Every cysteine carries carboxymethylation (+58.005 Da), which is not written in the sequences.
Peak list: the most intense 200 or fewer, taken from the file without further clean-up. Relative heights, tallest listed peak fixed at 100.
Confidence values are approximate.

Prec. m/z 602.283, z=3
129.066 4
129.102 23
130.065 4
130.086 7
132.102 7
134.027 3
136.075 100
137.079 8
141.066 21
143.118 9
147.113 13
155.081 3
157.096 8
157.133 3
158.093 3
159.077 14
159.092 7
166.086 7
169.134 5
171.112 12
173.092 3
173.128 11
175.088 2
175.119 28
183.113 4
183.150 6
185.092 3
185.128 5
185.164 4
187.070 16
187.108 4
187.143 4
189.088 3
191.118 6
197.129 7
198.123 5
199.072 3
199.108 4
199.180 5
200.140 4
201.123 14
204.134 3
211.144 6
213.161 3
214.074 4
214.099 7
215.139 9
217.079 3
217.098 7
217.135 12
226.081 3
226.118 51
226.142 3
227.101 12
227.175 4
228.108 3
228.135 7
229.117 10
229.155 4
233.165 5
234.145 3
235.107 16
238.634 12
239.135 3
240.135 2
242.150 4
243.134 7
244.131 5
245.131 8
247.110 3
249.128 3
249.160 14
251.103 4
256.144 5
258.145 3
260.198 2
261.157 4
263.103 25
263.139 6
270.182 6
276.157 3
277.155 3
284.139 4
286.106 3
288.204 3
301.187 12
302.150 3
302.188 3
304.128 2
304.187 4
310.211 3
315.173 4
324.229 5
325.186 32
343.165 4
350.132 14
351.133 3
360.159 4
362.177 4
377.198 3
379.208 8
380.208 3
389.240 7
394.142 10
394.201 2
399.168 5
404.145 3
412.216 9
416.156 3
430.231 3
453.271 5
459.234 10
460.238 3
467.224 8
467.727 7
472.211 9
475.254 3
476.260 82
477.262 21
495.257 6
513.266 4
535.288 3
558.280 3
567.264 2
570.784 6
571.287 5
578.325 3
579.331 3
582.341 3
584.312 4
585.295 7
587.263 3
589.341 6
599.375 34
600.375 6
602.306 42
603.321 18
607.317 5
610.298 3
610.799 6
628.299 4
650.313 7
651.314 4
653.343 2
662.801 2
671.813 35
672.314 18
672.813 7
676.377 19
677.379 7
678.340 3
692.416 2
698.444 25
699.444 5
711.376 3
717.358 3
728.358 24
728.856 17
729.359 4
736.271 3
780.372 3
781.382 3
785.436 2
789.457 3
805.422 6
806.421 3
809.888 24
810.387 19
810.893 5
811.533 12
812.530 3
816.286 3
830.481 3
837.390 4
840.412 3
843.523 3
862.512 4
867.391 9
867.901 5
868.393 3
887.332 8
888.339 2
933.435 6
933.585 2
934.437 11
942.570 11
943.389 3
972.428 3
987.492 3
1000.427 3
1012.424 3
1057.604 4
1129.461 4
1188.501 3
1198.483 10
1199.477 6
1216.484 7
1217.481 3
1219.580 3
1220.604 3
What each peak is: 175.12 -> y1 | 379.21 -> y3 | 476.26 -> y4 | 238.63 -> y4(2+) | 589.34 -> y5 | 676.38 -> y6 | 805.42 -> y7 | 570.78 -> y10(2+) | 628.30 -> y11(2+) | 671.81 -> y12(2+) | 728.36 -> y13(2+) | 809.89 -> y14(2+) | 867.39 -> y15(2+) | 187.07 -> b2 | 350.13 -> b3 | 816.29 -> b7 | 887.33 -> b8 | 1000.43 -> b9 | 1129.46 -> b10 | 1216.48 -> b11 | 158.09 -> y1-17 | 362.18 -> y3-17 | 459.23 -> y4-17 | 394.20 -> y7-18(2+) | 662.80 -> y12-18(2+) | 1198.48 -> b11-18 | 159.08 -> a2 | 972.43 -> a9 | 1188.50 -> a11 | 302.15 -> internal PGF | 136.08 -> Y immonium | 137.08 -> Y immonium isotope | 239.14 -> y4(2+) isotope | 351.13 -> b3 isotope | 380.21 -> y3 isotope | 460.24 -> y4-17 isotope | 477.26 -> y4 isotope | 571.29 -> y10(2+) isotope | 672.31 -> y12(2+) isotope | 672.81 -> y12(2+) 2nd isotope | 677.38 -> y6 isotope | 728.86 -> y13(2+) isotope | 729.36 -> y13(2+) 2nd isotope | 806.42 -> y7 isotope | 810.39 -> y14(2+) isotope | 810.89 -> y14(2+) 2nd isotope | 867.90 -> y15(2+) isotope | 888.34 -> b8 isotope | 1199.48 -> b11-18 isotope | 1217.48 -> b11 isotope
Candidate peptides: {"ADYISDEALESLPGFR plus a sodium ion in place of a proton (+21.982 Da), site not determined": "probable"}
Protein: Glycerophosphocholine cholinephosphodiesterase ENPP6 (ENPP6, A0A5F4WC01)
Residues: 36-51
Measured neutral mass: 1803.827 Da

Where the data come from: Species in the dataset: Callithrix jacchus and Mus musculus. Postsynaptic density purified by differential and sucrose gradient centrifugation; reduction, carboxymethylation, desalting, trypsin digestion; nano-LC C18 250 min gradient on Q Exactive HF-X, positive mode, top-10 data-dependent acquisition, label-free quantification. Conditions of this sample: health: normal; time: adult; extract: postsynaptic density fraction. The digest was prepared with trypsin. Precursors were fragmented using HCD; instrument: Q Exactive HF-X.